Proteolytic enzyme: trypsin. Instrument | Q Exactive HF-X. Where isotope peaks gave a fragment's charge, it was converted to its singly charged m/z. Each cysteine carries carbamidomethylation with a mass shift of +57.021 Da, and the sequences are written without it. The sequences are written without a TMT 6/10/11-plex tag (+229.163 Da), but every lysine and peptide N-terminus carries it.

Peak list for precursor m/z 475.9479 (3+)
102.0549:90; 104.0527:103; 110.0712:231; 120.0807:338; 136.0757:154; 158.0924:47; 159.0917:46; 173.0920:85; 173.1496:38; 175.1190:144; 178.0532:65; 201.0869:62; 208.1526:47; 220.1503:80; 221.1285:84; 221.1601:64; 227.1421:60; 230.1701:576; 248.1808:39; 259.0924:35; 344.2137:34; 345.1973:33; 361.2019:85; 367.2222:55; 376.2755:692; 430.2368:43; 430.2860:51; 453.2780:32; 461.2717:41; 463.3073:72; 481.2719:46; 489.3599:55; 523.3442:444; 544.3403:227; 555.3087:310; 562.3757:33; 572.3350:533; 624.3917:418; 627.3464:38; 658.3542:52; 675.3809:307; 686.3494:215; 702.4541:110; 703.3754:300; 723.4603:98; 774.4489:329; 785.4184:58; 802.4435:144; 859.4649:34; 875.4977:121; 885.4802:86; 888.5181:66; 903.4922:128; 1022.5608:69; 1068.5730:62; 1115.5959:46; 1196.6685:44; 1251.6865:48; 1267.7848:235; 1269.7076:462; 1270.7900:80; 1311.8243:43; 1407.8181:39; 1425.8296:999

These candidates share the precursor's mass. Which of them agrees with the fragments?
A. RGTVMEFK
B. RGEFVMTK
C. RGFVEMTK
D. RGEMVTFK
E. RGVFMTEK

D, RGEMVTFK. Matching b and y ions: 5 for A, 2 for B, 1 for C, 8 for D and 2 for E.

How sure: 0.99
Ion assignments: 376.28 [y1]; 523.34 [y2]; 624.39 [y3]; 723.46 [y4]; 572.34 [b3]; 703.38 [b4]; 802.44 [b5]; 903.49 [b6]; 1022.56 [y7-H2O]; 555.31 [b3-NH3]; 686.35 [b4-NH3]; 785.42 [b5-NH3]; 885.48 [b6-H2O]; 544.34 [a3]; 675.38 [a4]; 774.45 [a5]; 875.50 [a6]; 1425.83 [precursor]; 102.05 [imm(E)]; 104.05 [imm(M)]; 120.08 [imm(F)]; 230.17 [cleaved tag]